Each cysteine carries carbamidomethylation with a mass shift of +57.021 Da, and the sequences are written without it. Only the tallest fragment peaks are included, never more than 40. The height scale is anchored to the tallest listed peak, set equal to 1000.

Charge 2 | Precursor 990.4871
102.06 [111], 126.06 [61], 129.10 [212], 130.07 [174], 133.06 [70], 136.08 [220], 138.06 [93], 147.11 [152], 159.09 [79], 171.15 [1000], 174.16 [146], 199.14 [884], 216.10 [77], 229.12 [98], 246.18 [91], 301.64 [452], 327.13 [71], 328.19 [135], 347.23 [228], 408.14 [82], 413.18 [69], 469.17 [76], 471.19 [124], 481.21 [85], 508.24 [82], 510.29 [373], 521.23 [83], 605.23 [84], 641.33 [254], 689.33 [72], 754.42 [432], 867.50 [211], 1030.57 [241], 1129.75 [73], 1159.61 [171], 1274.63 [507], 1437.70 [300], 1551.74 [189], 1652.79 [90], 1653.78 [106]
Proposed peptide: VVETNYDEYILMYTVK (confident, 99%)
Modifications: none | Chemical formula: C91H138N18O29S | Calculated mass: 1978.9598 Da | Error: -0.1 ppm | Intensity explained: 76% | Backbone bonds with an ion: 14 of 15 | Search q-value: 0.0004 | Measured neutral mass: 1978.960 Da
Annotated peaks: y1 147.11, y2 246.18, y3 347.23, y4 510.29, y5 641.33, y6 754.42, y7 867.50, y8 1030.57, y9 1159.61, y10 1274.63, y11 1437.70, y12 1551.74, y13 1652.79, b2 199.14, b3 328.19, y1-18 129.10, a2 171.15, int TN 216.10, int VE 229.12, int YDE 408.14, int DEYI 521.23, immonium E 102.06, immonium Y 136.08

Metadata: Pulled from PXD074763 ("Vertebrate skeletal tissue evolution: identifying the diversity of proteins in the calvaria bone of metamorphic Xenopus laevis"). The sample was taken from Xenopus laevis. Sample details: material: calvaria bone (frontoparietal); time: stage NF60 (metamorphic tadpole). Proteins were cut into peptides with trypsin. The experiment used Q Exactive HF-X as its mass spectrometer. Processing: isotope clusters collapsed and converted to charge 1; other peaks left as measured.